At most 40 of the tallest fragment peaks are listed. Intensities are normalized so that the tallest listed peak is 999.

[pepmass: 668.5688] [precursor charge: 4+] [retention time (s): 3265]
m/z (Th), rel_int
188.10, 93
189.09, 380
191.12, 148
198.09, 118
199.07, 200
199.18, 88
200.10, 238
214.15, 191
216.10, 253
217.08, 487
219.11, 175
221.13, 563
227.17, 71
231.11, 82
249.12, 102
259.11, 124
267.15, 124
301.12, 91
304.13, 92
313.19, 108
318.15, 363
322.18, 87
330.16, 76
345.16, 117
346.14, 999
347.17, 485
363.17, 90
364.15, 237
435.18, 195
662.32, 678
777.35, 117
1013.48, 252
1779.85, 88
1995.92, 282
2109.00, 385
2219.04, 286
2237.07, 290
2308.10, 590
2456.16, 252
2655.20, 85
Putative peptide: N(deam)TFAQLSELHC(cam)DKLHVDPENFR, probability 75%
Neutral mass: 2670.246 Da
Fragment annotation: y2 +FR 322.18, y5 +PEN 662.32, y6 +D 777.35, y8 +HV 1013.48, y14 1779.85, y16 +SE 1995.92, y17 +L 2109.00, y18 +Q 2237.07, y19 +A 2308.10, b2 +N(deam)T 217.08, b3 +F 364.15, b4 +A 435.18, b2-18 199.07, b3-18 346.14, a2 189.09, int(FA-28) 191.12, int(AQ) 200.10, int(FA) 219.11, int(TF-28) 221.13, int(TF-18) 231.11, int(TF) 249.12, int(AQL) 313.19, int(FAQ) 347.17

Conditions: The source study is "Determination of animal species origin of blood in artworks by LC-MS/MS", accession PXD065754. Experimental condition: extract: tryptic peptide digest. Protein digestion was performed with trypsin. Tandem mass spectra were obtained on timsTOF HT.